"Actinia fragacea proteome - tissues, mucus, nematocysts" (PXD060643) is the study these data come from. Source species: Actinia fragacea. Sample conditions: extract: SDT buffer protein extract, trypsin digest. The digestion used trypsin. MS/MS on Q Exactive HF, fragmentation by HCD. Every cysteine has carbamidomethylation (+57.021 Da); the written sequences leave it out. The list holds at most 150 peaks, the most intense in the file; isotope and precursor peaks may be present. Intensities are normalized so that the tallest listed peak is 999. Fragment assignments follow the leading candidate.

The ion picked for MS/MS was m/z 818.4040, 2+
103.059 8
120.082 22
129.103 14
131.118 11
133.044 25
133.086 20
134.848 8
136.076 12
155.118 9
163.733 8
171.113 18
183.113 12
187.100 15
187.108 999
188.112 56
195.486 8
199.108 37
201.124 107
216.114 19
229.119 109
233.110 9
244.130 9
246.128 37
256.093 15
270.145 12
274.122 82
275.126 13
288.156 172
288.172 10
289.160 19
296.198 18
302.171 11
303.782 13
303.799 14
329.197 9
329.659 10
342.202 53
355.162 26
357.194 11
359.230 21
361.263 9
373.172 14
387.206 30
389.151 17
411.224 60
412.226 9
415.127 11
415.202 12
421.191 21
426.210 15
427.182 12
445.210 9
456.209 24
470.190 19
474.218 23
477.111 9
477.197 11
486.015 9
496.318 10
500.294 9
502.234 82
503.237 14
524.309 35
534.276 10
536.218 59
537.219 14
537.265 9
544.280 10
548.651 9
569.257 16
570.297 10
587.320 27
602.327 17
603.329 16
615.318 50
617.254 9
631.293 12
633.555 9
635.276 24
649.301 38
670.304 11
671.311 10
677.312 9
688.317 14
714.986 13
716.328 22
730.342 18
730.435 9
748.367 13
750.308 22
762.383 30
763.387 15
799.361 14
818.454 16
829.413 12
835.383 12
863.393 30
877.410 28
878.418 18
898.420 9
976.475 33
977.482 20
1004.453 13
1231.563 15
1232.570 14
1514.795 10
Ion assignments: {"120.08": "imm. F", "133.04": "imm. C(cam)", "171.11": "int. TP-CO", "187.11": "y2", "188.11": "y2 isotope", "199.11": "int. TP", "201.12": "a2", "229.12": "b2", "246.13": "int. LC-CO", "270.15": "y3-H2O", "274.12": "int. LC", "275.13": "int. LC isotope", "288.16": "y3", "289.16": "y3 isotope", "302.17": "int. TVT", "342.20": "b3", "373.17": "int. VDGT", "387.21": "int. ILC", "421.19": "int. CLF", "477.20": "int. FDVD", "500.29": "int. ILCL", "502.23": "b4", "503.24": "b4 isotope", "534.28": "int. LCLF", "536.22": "int. CLFD", "537.22": "int. CLFD isotope", "587.32": "a5", "615.32": "b5", "762.38": "b6", "763.39": "b6 isotope", "877.41": "b7", "878.42": "b7 isotope", "976.48": "b8", "977.48": "b8 isotope", "1231.56": "b11-H2O", "1232.57": "b11-H2O isotope"}
Interpretation: DILCLFDVDGTVTPA, 99%
Monoisotopic mass: 1634.7862 Da | Bonds covered: 9 of 14 | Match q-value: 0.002 | Source protein: Phosphomannomutase (LOC116291174, A0A6P8HNG2) | Location: 8-22 | Precursor neutral mass: 1634.793 Da | Order not shown by the fragments: D1-I2, D9-V12, P14-A15